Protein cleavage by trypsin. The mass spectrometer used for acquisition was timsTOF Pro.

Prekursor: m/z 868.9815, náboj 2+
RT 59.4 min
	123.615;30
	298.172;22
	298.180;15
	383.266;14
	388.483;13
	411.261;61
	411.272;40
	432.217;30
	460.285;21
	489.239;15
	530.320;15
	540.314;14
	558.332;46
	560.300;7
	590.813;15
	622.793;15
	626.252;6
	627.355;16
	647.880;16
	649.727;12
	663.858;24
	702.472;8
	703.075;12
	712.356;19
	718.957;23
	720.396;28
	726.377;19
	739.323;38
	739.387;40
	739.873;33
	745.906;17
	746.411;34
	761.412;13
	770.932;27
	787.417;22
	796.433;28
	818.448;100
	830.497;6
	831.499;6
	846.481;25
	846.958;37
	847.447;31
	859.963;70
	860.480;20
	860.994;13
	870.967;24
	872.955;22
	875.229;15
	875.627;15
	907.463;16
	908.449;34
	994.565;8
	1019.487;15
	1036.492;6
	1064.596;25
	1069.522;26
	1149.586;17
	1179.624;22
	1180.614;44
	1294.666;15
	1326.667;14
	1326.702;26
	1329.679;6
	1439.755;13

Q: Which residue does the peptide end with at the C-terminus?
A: Lysine [K].

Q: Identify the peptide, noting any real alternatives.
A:
1. TPVLFDAYEIKEAIK [99%]

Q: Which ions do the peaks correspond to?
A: 298.180 (b3), 383.266 (a4), 411.261 (b4), 460.285 (y4), 540.314 (b5-H2O), 558.332 (b5), 663.858 (y11++), 720.396 (y12++), 726.377 (b7-H2O), 739.387 (b13++), 761.412 (y13-NH3++), 787.417 (b14-NH3++), 818.448 (y14++), 830.497 (y7), 831.499 (y7 isotope), 859.963 (precursor-H2O++), 860.480 (precursor-NH3++), 907.463 (b8), 1036.492 (b9), 1064.596 (y9), 1149.586 (b10), 1179.624 (y10), 1326.702 (y11), 1439.755 (y12)